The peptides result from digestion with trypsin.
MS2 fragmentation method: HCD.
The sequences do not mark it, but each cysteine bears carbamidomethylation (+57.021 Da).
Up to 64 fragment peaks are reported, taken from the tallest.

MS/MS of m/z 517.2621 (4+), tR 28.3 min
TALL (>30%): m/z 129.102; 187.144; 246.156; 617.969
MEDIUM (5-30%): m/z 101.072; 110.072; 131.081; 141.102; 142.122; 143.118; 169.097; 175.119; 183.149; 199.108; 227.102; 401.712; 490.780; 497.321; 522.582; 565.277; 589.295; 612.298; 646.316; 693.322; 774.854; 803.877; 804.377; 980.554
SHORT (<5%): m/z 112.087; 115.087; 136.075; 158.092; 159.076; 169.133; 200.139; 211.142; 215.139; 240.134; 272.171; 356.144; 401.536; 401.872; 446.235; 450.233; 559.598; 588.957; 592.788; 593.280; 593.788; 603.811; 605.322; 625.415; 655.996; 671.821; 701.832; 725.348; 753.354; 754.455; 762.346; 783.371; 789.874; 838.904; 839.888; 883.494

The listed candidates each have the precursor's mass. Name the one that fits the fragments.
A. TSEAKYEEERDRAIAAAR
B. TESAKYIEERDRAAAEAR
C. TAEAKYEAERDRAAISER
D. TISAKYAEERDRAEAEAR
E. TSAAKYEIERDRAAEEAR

Final answer: D, TISAKYAEERDRAEAEAR. How many b and y ions match? 5 for A, 3 for B, 1 for C, 13 for D and 6 for E.

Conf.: 99%
Fragment assignments: {"Imm-R-NH3": 112.09, "internal SA-CO": 131.08, "Imm-Y": 136.08, "y1-NH3": 158.09, "internal SA": 159.08, "y1": 175.12, "a2": 187.14, "internal AK": 200.14, "b2": 215.14, "y2": 246.16, "y10+++": 401.54, "y7++": 401.71, "y4": 446.24, "internal SAKY": 450.23, "y13+++": 522.58, "y14+++": 565.28, "y15+++": 588.96, "y10-H2O++": 592.79, "y10-NH3++": 593.28, "y16+++": 617.97, "y6": 646.32, "y12-NH3++": 693.32, "y12++": 701.83, "y13-NH3++": 774.85, "y13++": 783.37, "y14-NH3++": 838.90}